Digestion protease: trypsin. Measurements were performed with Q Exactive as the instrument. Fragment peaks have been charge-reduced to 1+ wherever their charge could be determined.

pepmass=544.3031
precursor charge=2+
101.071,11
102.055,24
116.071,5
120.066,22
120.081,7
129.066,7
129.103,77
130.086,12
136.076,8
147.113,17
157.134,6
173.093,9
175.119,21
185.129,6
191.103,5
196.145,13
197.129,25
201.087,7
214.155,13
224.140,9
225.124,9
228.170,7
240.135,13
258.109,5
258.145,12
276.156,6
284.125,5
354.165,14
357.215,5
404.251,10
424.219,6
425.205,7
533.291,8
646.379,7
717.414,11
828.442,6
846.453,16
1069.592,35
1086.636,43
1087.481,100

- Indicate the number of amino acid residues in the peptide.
  A total of 9 residues.

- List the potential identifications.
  {"QLEALEKEK": "99%"}

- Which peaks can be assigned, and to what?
  y1 +K 147.113; y2 +E 276.156; y3 +K 404.251; y4 +E 533.291; y5 +L 646.379; y6 +A 717.414; y7 +E 846.453; y1-H2O 129.103; y1-NH3 130.086; y2-H2O 258.145; y7-H2O 828.442; b2-H2O 224.140; b2-NH3 225.124; b3-NH3 354.165; b4-H2O 424.219; b4-NH3 425.205; a1 101.071; a2 214.155; imm(E) 102.055

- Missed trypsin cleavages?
  No cut occurred after K7, so the count is 1.

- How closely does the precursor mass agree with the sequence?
  From the calculated m/z, 544.3033, an error of -0.4 ppm follows.